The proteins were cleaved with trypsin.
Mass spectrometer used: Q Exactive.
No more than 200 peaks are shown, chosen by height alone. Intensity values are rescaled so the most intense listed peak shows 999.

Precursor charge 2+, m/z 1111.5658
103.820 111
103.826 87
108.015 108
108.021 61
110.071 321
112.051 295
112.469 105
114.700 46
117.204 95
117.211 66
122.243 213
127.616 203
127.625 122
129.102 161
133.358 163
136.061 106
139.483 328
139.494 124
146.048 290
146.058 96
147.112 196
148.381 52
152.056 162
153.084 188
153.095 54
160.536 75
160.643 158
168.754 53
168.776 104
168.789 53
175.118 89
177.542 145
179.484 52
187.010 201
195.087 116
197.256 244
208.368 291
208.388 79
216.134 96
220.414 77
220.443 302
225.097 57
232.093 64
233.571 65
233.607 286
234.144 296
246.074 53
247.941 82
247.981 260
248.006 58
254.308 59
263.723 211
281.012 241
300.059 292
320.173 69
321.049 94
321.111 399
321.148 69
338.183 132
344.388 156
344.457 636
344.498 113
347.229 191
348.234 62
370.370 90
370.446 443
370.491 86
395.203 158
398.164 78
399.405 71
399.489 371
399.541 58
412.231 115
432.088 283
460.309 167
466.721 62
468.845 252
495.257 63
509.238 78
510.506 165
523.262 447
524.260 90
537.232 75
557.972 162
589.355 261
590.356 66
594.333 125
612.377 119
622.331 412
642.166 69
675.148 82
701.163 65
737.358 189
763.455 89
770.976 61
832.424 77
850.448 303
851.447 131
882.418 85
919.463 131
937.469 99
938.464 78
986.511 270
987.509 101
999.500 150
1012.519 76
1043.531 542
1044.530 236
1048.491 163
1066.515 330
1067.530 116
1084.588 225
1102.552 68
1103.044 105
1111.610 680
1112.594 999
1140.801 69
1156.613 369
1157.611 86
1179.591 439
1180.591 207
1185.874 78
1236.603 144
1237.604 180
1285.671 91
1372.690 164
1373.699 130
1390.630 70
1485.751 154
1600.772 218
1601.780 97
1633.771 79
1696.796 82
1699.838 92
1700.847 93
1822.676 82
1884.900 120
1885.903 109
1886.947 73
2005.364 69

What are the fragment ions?
110.071 [H immonium]; 129.102 [y1-H2O]; 147.112 [y1]; 216.134 [y2-H2O]; 234.144 [y2]; 320.173 [b3-H2O]; 338.183 [b3]; 347.229 [y3]; 348.234 [y3 isotope]; 395.203 [b4]; 398.164 [int PNAD]; 460.309 [y4]; 523.262 [b5]; 589.355 [y5]; 590.356 [y5 isotope]; 594.333 [a6]; 622.331 [b6]; 737.358 [b7]; 832.424 [b8-H2O]; 850.448 [b8]; 851.447 [b8 isotope]; 919.463 [b9-H2O]; 937.469 [b9]; 938.464 [b9 isotope]; 986.511 [y9]; 987.509 [y9 isotope]; 1043.531 [y10]; 1044.530 [y10 isotope]; 1048.491 [b10-H2O]; 1066.515 [b10]; 1102.552 [parent-H2O++]; 1103.044 [parent-NH3++]; 1156.613 [y11]; 1157.611 [y11 isotope]; 1179.591 [b11]; 1180.591 [b11 isotope]; 1236.603 [b12]; 1237.604 [b12 isotope]; 1285.671 [y12]; 1372.690 [y13]; 1373.699 [y13 isotope]; 1485.751 [y14]; 1600.772 [y15]; 1601.780 [y15 isotope]; 1633.771 [b16]; 1699.838 [y16]; 1700.847 [y16 isotope]

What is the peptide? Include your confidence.
1. ISHGQVDLSELGPNADELLSK (confidence 99%)